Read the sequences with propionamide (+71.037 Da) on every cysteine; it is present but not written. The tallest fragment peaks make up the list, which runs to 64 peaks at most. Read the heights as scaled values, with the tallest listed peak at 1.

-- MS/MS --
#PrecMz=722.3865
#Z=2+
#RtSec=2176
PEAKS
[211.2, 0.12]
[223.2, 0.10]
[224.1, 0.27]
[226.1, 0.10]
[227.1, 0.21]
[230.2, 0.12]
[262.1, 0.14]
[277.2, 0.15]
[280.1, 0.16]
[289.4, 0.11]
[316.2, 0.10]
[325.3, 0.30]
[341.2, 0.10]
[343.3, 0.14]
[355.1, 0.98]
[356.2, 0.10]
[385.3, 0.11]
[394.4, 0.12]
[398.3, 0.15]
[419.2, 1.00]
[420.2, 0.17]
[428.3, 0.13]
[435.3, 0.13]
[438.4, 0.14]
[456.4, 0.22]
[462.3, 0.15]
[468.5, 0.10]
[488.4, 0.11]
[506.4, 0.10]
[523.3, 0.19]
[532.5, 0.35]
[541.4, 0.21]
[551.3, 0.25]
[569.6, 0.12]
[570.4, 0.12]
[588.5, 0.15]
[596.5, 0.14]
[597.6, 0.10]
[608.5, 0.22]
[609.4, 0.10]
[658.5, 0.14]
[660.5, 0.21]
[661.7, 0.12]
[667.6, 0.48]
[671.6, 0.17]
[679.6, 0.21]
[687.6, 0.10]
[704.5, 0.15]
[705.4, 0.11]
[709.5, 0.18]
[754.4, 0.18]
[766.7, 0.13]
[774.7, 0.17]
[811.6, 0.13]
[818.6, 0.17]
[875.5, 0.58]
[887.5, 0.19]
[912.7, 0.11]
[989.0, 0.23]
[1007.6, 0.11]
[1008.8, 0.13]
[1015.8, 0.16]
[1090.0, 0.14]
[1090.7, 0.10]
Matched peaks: b2 = 211.2, b4 = 355.1, b4 isotope = 356.2, y3 = 419.2, y3 isotope = 420.2, a5 = 428.3, b5-H2O or y8(2+) = 438.4, b5 = 456.4, y4 = 532.5, a6 = 541.4, b6-H2O = 551.3, b6 = 569.6, b7-H2O or y12-H2O(2+) = 608.5, y5 = 660.5, y7 = 818.6, y8 = 875.5, b10 = 912.7, b11-H2O = 1007.6, b11-NH3 = 1008.8
Candidates, best first:
1) LPSGTLGSAQLPM(+15.99)R, 99%
Modifications: oxidation on M13
Molecular formula: C61H106N18O20S
Theoretical neutral mass: 1442.7551 Da
Matched intensity: 44%
Bond coverage: 8 of 13
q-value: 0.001
Organism: Mus musculus

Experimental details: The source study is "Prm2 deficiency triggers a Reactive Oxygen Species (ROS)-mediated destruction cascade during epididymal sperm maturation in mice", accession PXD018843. Organism of origin: Mus musculus. Digestion protease: trypsin. Acquisition: CID on LTQ Orbitrap Elite. The fragment scans are low resolution (about ±0.5 m/z).